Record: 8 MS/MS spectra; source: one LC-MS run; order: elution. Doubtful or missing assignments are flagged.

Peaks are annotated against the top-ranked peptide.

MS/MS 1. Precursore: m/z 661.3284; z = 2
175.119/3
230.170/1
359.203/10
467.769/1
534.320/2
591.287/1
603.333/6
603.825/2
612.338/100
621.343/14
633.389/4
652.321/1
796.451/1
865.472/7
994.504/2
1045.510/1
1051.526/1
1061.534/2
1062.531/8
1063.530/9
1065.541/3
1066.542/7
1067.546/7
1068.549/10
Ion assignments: y1 = 175.12, y3 = 359.20, b3 = 534.32, y5-H3PO4 = 591.29, precursor-H3PO4(2+) = 612.34, b4 = 633.39, precursor-H2O(2+) = 652.32, b5 = 796.45, b6-H3PO4 = 865.47
Proposed sequence: (tmtpro)-GATVYS(ph)PSR [confident]
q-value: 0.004

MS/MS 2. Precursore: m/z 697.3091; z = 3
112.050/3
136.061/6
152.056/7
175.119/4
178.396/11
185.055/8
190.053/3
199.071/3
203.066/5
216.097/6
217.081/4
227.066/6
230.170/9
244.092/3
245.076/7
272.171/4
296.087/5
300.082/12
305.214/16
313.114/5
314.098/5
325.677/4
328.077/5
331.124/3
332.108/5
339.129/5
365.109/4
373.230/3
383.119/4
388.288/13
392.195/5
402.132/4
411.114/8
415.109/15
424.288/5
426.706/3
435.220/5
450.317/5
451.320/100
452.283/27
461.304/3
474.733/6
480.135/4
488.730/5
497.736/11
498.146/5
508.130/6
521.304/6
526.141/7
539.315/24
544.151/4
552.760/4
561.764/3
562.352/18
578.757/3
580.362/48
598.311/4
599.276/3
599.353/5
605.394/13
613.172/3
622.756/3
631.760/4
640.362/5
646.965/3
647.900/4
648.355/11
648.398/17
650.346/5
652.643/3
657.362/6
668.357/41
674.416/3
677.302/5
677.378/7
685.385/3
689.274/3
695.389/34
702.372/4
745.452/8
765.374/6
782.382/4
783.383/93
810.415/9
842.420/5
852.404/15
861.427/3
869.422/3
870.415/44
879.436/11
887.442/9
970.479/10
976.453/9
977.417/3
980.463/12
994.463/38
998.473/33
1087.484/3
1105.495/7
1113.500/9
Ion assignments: DS-H2O internal = 185.06, SE-H2O internal = 199.07, DS internal = 203.07, SQ internal = 216.10, SE internal = 217.08, ED-H2O internal = 227.07, QD internal = 244.09, ED internal = 245.08, intact tag = 305.21, DSQ-H2O internal = 313.11, SED-H2O internal = 314.10, DSQ internal = 331.12, SED internal = 332.11, a1 = 424.29, y1 = 451.32, b1 = 452.28, y6-H3PO4(2+) = 497.74, b2-H2O = 521.30, b2 = 539.32, y7-H3PO4(2+) = 561.76, y2-H2O = 562.35, y2 = 580.36, a3 = 640.36, b3-H2O = 650.35, b3 = 668.36, y3-H2O = 677.38, y3 = 695.39, b4-H2O = 765.37, b4 = 783.38, y4 = 810.42, a5 = 842.42, b5-H2O = 852.40, b5 = 870.42, y5-H3PO4 = 879.44, a6 = 970.48, y5 = 977.42, b6-H2O = 980.46, y6-H3PO4 = 994.46, b6 = 998.47, b7 = 1113.50
Proposed sequence: (tmtpro)-FSEDSQDS(ph)DDEK(tmtpro) [confident]
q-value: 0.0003

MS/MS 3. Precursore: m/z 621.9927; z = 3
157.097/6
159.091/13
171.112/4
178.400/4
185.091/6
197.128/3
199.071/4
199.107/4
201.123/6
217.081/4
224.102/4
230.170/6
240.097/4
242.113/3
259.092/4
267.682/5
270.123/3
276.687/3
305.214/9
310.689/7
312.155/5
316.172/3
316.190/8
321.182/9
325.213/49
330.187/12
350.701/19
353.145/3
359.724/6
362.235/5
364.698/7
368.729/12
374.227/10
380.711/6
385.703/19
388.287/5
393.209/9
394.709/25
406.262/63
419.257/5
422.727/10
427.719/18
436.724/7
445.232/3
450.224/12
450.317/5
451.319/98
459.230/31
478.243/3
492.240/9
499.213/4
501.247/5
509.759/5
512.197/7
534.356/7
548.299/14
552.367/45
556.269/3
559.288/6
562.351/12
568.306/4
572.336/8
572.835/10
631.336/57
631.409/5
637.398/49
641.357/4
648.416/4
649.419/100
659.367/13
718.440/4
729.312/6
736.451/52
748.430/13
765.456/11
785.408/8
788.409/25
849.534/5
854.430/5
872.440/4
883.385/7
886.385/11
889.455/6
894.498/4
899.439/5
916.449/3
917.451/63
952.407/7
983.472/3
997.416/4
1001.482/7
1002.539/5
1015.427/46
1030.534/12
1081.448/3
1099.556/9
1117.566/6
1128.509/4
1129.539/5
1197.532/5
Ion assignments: SP-CO internal = 157.10, PT-CO internal = 171.11, SP internal = 185.09, SE-H2O internal = 199.07, PT internal = 199.11, IS internal = 201.12, SE internal = 217.08, EE internal = 259.09, y2-H2O(2+) = 267.68, y2(2+) = 276.69, intact tag = 305.21, y3(2+) = 325.21, y4-H2O(2+) = 359.72, y4(2+) = 368.73, b1 = 406.26, y1 = 451.32, y2-H2O = 534.36, y2 = 552.37, b3-H3PO4 = 572.34, y3-H2O = 631.41, y3 = 649.42, b4-H3PO4 = 659.37, y4-H2O = 718.44, y4 = 736.45, b5-H3PO4 = 788.41, y5 = 849.53, b5 = 886.39, b6-H3PO4 = 917.45, b6-H2O = 997.42, b6 = 1015.43, b7-H3PO4 = 1030.53, b8-H3PO4 = 1117.57, b7 = 1128.51, b8-H2O = 1197.53
Proposed sequence: (tmtpro)-TPS(ph)SEEISPTK(tmtpro) [leaning] or (tmtpro)-TPSS(ph)EEISPTK(tmtpro) [doubtful]
Positional isomers that this scan does not fully resolve.

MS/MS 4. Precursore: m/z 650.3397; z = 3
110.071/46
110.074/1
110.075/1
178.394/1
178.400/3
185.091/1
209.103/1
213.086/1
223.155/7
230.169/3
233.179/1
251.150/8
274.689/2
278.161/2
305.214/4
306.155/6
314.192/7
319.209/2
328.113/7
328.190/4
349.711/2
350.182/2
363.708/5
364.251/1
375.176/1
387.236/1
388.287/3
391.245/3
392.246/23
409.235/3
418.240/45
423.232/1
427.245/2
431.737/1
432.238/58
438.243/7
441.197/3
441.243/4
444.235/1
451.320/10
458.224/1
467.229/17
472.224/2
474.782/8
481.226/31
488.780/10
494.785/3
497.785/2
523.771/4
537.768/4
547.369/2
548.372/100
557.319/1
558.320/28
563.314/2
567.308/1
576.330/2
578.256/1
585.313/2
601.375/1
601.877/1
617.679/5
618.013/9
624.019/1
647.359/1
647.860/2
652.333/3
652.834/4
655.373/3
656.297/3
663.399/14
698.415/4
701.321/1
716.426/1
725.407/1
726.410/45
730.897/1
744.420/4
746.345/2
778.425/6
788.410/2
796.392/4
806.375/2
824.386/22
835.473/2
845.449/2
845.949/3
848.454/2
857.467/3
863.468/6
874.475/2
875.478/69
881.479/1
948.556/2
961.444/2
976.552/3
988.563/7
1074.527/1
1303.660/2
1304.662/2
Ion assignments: Imm-H = 110.07, PD-CO internal = 185.09, AH internal = 209.10, PD internal = 213.09, HL-CO internal = 223.16, HL internal = 251.15, y2(2+) = 274.69, intact tag = 305.21, PAH internal = 306.16, PDD internal = 328.11, a1 = 364.25, b1 = 392.25, b6-H3PO4(2+) = 432.24, y5(2+) = 438.24, LPDD internal = 441.20, y1 = 451.32, b6-H2O(2+) = 472.22, b6(2+) = 481.23, b7-H3PO4(2+) = 488.78, y6(2+) = 494.79, b7(2+) = 537.77, y2 = 548.37, b3-H3PO4 = 558.32, y7(2+) = 563.31, precursor-H3PO4(3+) = 617.68, precursor-H3PO4(3+) 13C = 618.01, y9(2+) = 647.36, y9(2+) 13C = 647.86, b10-H3PO4(2+) = 652.33, b10-H3PO4(2+) 13C = 652.83, b4-H3PO4 = 655.37, b3 = 656.30, y3 = 663.40, b10(2+) = 701.32, b5-H3PO4 = 726.41, y4 = 778.43, a5 = 796.39, b5-H2O = 806.38, b5 = 824.39, y5-H2O = 857.47, b6-H3PO4 = 863.47, y5 = 875.48, b6 = 961.44, b7-H3PO4 = 976.55, y6 = 988.56, b7 = 1074.53, b10-H3PO4 = 1303.66, b10-H3PO4 13C = 1304.66
Proposed sequence: (tmtpro)-SPS(ph)PAHLPDDPK(tmtpro) [confident]
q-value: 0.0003

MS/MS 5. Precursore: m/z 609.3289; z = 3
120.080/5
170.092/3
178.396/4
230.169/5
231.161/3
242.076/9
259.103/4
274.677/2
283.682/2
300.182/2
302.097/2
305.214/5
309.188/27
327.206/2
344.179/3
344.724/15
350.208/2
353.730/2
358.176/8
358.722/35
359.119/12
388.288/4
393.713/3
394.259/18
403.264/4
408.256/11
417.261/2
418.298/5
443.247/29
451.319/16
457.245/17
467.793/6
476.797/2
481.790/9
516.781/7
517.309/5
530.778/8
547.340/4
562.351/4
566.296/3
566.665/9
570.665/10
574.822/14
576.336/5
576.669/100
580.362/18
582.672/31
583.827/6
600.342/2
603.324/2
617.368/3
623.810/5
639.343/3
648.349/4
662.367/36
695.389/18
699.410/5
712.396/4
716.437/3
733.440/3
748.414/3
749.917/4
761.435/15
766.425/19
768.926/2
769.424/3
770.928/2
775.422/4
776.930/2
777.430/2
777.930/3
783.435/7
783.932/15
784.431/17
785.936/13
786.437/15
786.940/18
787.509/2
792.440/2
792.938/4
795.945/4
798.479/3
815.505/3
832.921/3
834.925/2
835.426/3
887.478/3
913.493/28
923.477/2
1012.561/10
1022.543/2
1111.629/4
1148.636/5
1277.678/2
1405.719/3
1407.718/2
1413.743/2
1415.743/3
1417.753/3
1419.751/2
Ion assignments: Imm-F = 120.08, b1(2+) = 231.16, b2(2+) = 274.68, intact tag = 305.21, b3-H3PO4(2+) = 309.19, b3(2+) = 358.18, b4-H3PO4(2+) = 358.72, b5-H3PO4(2+) = 408.26, y1 = 451.32, b5(2+) = 457.25, b6-H3PO4(2+) = 481.79, b7-H3PO4(2+) = 517.31, b6(2+) = 530.78, y2-H2O = 562.35, b7(2+) = 566.30, b8-H3PO4(2+) = 574.82, precursor-H3PO4(3+) = 576.67, y2 = 580.36, precursor-H2O(3+) = 603.32, b3-H3PO4 = 617.37, b8(2+) = 623.81, b9-H3PO4(2+) = 639.34, y3 = 695.39, b4-H3PO4 = 716.44, y4-H2O = 748.41, y4 = 766.43, b5-H3PO4 = 815.51, precursor(2+) = 913.49, y6 = 1012.56, y7 = 1111.63, b8-H3PO4 = 1148.64, b9-H3PO4 = 1277.68
Proposed sequence: (tmtpro)-RSS(ph)VVFADEK(tmtpro) [fairly confident] or (tmtpro)-RS(ph)SVVFADEK(tmtpro) [doubtful]
Positional isomers that this scan does not fully resolve.
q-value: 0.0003

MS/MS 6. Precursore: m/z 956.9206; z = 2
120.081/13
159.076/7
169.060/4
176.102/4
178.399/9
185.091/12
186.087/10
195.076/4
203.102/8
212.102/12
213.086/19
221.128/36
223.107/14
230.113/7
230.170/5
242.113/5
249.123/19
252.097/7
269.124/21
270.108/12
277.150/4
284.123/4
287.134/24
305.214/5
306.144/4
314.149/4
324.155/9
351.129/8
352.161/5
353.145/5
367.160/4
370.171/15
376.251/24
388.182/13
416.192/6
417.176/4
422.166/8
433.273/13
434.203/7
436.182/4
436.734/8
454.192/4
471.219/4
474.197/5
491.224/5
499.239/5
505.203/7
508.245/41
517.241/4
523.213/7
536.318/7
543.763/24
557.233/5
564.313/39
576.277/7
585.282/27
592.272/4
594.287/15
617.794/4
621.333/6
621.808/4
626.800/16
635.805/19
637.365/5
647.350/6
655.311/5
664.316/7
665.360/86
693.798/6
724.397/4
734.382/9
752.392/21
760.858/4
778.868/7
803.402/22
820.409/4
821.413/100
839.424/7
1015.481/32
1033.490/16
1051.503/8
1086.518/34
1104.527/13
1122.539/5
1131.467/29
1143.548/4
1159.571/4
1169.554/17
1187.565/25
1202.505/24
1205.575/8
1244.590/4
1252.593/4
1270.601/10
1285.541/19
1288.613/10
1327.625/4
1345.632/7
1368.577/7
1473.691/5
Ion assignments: Imm-F = 120.08, y2 = 223.11, TGQ-H2O internal = 269.12, PDA internal = 284.12, TGQ internal = 287.13, intact tag = 305.21, y3-H2O = 306.14, y3 = 324.16, b1 = 376.25, TTGQ internal = 388.18, b2 = 433.27, y4-H2O = 434.20, y5-H2O = 491.22, a3 = 536.32, b3 = 564.31, y6-H2O = 592.27, a4 = 637.37, b4-H2O = 647.35, b4 = 665.36, a5 = 724.40, b5-H2O = 734.38, b5 = 752.39, b6-H3PO4 = 821.41, b8-H3PO4 = 1033.49, b9-H3PO4 = 1104.53, b8 = 1131.47, b9 = 1202.51, b10-H3PO4 = 1205.58, b10-H2O = 1285.54
Proposed sequence: (tmtpro)-AGMTSS(ph)PDATTGQTFG [confident]
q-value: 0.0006

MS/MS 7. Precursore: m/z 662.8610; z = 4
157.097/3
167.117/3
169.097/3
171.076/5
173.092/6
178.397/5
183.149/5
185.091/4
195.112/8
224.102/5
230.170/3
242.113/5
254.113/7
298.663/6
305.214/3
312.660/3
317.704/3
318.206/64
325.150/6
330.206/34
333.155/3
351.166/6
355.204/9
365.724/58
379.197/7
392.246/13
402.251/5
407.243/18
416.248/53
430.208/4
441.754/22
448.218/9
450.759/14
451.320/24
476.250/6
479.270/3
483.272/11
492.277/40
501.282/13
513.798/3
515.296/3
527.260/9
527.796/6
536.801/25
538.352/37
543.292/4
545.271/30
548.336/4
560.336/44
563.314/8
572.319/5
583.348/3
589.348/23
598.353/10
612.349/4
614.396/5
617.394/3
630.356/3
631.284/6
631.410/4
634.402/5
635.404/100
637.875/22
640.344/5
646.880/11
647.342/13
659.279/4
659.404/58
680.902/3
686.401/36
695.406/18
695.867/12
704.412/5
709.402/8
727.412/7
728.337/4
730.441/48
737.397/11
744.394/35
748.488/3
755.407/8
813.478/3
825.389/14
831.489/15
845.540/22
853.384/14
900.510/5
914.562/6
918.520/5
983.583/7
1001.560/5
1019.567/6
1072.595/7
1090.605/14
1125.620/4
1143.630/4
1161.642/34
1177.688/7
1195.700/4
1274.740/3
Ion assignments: PS-CO internal = 157.10, PP-CO internal = 167.12, PA internal = 169.10, AT internal = 173.09, PS internal = 185.09, PP internal = 195.11, intact tag = 305.21, y3(2+) = 318.21, PPPS internal = 379.20, b1 = 392.25, y1 = 451.32, PPPPS internal = 476.25, y2 = 538.35, b3 = 560.34, y9-H3PO4(2+) = 598.35, y3-H2O = 617.39, a4 = 631.41, y3 = 635.40, y10-H3PO4(2+) = 646.88, y9(2+) = 647.34, PPSS(ph)PL internal = 659.28, b4 = 659.40, y11-H3PO4(2+) = 695.41, y10(2+) = 695.87, b5 = 730.44, y11(2+) = 744.39, y4 = 748.49, b6-H2O = 813.48, b6 = 831.49, y5 = 845.54, b7-H2O = 900.51, y6-H3PO4 = 914.56, b7 = 918.52, b8-H2O = 1001.56, b8 = 1019.57, b9-H2O = 1072.60, b9 = 1090.61, b10-H2O = 1143.63, b10 = 1161.64, y9-H3PO4 = 1195.70
Proposed sequence: (tmtpro)-SPAVATSTAAPPPPSS(ph)PLPSK(tmtpro) [fairly confident] or (tmtpro)-SPAVATSTAAPPPPS(ph)SPLPSK(tmtpro) [doubtful]
Positional isomers that this scan does not fully resolve.

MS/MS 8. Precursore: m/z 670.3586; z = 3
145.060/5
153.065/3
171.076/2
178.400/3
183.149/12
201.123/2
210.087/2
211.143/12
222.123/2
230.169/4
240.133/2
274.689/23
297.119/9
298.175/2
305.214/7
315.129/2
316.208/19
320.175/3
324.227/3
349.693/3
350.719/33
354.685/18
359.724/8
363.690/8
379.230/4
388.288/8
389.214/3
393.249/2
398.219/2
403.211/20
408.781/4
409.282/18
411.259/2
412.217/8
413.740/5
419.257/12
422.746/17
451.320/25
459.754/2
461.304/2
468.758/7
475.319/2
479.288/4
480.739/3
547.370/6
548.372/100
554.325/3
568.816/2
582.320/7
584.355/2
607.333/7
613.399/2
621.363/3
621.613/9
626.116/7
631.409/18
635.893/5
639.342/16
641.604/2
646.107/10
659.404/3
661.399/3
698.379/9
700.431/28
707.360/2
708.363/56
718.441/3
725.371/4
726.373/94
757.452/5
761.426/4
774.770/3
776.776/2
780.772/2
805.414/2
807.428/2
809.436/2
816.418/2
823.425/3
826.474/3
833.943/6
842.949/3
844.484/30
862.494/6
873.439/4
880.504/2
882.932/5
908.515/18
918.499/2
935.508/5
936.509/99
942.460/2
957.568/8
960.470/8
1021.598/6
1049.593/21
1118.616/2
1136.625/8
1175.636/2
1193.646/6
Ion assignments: GS internal = 145.06, PL-CO internal = 183.15, IS internal = 201.12, PL internal = 211.14, y2(2+) = 274.69, SPL internal = 298.18, intact tag = 305.21, y3-H3PO4(2+) = 316.21, PLI internal = 324.23, y4-H3PO4(2+) = 359.72, SPLI internal = 411.26, b1 = 419.26, y1 = 451.32, y6(2+) = 480.74, y2 = 548.37, a2 = 554.33, b2 = 582.32, y3-H3PO4 = 631.41, b3 = 639.34, a4 = 698.38, b4-H2O = 708.36, y4-H3PO4 = 718.44, b4 = 726.37, b5-H2O = 805.41, y4 = 816.42, b5 = 823.43, y6-H3PO4 = 862.49, y5 = 873.44, a6 = 908.52, b6-H2O = 918.50, b6 = 936.51, y6-H2O = 942.46, y6 = 960.47, a7 = 1021.60, b7 = 1049.59, b8-H2O = 1118.62, b8 = 1136.63, b9-H2O = 1175.64, b9 = 1193.65
Proposed sequence: (tmtpro)-NYGSPLISGST(ph)PK(tmtpro) [confident]

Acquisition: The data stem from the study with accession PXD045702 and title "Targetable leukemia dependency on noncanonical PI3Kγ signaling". The origin of the sample is Homo sapiens. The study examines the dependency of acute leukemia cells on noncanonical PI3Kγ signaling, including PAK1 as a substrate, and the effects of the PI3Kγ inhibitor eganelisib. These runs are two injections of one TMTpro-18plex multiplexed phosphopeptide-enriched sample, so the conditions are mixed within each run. Protein cleavage by trypsin. The peptide ions were fragmented by HCD; the mass spectrometer was Orbitrap Fusion Lumos.